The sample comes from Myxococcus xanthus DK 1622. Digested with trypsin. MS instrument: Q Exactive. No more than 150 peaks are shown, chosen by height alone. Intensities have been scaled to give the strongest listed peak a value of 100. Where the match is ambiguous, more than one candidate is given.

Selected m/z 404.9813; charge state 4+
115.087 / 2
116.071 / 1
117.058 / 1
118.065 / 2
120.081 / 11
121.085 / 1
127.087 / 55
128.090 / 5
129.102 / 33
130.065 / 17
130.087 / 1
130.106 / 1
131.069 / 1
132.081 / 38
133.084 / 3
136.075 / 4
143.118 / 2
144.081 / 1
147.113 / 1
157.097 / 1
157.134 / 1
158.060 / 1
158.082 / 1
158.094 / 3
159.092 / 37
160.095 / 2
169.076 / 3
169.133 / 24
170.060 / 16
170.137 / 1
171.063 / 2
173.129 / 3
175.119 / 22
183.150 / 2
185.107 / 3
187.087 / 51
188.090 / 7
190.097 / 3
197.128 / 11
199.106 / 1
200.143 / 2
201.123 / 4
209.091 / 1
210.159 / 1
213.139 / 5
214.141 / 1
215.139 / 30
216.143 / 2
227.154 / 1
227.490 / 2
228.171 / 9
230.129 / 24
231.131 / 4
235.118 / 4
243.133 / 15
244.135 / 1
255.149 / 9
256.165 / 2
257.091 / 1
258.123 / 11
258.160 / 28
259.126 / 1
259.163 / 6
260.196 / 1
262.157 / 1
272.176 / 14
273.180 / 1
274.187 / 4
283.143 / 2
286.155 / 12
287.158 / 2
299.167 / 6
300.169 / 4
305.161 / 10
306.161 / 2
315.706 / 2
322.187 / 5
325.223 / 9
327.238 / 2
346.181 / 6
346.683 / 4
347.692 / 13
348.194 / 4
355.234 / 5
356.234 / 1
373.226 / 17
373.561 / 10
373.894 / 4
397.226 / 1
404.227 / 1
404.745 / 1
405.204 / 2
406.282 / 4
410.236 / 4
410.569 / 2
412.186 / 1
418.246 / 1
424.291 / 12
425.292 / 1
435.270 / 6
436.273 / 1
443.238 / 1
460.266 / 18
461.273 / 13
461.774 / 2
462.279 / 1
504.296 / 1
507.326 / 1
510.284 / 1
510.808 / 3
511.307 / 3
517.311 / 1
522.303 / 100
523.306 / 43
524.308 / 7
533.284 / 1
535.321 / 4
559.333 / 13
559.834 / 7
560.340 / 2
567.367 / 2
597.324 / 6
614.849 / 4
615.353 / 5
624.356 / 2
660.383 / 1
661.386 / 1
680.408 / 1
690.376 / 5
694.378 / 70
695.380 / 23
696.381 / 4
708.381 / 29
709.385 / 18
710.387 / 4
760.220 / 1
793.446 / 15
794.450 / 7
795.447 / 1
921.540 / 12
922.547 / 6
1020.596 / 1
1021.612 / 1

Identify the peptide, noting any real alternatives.
AWLEPVKVPHWVR (0.99)

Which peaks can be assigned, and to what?
  175.119 y1
  274.187 y2
  460.266 y3
  597.324 y4
  299.167 y4(2+)
  694.378 y5
  347.692 y5(2+)
  793.446 y6
  397.226 y6(2+)
  921.540 y7
  510.808 y8(2+)
  559.333 y9(2+)
  373.226 y9(3+)
  258.123 b2
  1020.596 b9
  158.094 y1-NH3
  443.238 y3-NH3
  614.849 y10-H2O(2+)
  230.129 a2
  325.223 PVK internal
  327.238 VKV internal
  424.291 PVKV internal
  462.279 KVPH internal
  159.092 Imm-W
  160.095 Imm-W 13C
  231.131 a2 13C
  259.126 b2 13C
  348.194 y5(2+) 13C
  373.561 y9(3+) 13C
  373.894 y9(3+) 13C2
  425.292 PVKV internal 13C
  511.307 y8(2+) 13C
  559.834 y9(2+) 13C
  560.340 y9(2+) 13C2
  615.353 y10-H2O(2+) 13C
  695.380 y5 13C
  696.381 y5 13C2
  794.450 y6 13C
  795.447 y6 13C2
  922.547 y7 13C

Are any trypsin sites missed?
1, located after K7.

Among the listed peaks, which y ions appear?
y1, y2, y3, y4, y5, y6, y7, y8 and y9.

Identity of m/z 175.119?
That peak, m/z 175.119, is y1: the last residue (R), charge 1+.